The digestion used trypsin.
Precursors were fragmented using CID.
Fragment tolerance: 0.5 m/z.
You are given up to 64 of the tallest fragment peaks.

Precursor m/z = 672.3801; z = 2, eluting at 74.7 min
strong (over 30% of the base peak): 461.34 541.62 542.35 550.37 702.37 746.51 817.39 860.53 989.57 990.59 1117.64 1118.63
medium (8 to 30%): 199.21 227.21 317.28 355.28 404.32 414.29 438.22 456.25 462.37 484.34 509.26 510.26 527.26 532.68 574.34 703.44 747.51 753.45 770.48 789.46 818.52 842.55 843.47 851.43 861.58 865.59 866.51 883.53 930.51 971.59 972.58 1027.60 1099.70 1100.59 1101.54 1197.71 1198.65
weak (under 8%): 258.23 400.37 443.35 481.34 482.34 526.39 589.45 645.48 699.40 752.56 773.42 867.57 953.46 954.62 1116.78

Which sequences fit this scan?
IIQENTALGSGIK
Confidence in the match: 99%

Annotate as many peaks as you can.
199.21 a2 | 227.21 b2 | 317.28 y3 | 355.28 b3 | 404.32 y4 | 443.35 y5-H2O | 456.25 a4 | 461.34 y5 | 462.37 y5 M+1 | 484.34 b4 | 550.37 y11-H2O 2+ | 574.34 y6 | 645.48 y7 | 699.40 b6 | 746.51 y8 | 747.51 y8 M+1 | 752.56 b7-H2O | 753.45 b7-NH3 | 770.48 b7 | 842.55 y9-H2O | 843.47 y9-NH3 | 860.53 y9 | 861.58 y9 M+1 | 865.59 b8-H2O | 866.51 b8-NH3 | 867.57 b8-NH3 M+1 | 883.53 b8 | 971.59 y10-H2O | 972.58 y10-NH3 | 989.57 y10 | 990.59 y10 M+1 | 1027.60 b10 | 1100.59 y11-NH3 | 1101.54 y11-NH3 M+1 | 1117.64 y11 | 1118.63 y11 M+1 | 1197.71 b12 | 1198.65 b12 M+1

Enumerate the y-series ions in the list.
y3, y4, y5, y6, y7, y8, y9, y10 and y11.

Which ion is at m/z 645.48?
m/z 645.48, ion y7, the last 7 residues (ALGSGIK), charge 1+.

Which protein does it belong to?
Transcription-repair-coupling factor (mfd, A0A161PEW2, Bdellovibrio bacteriovorus), residues 968 to 980.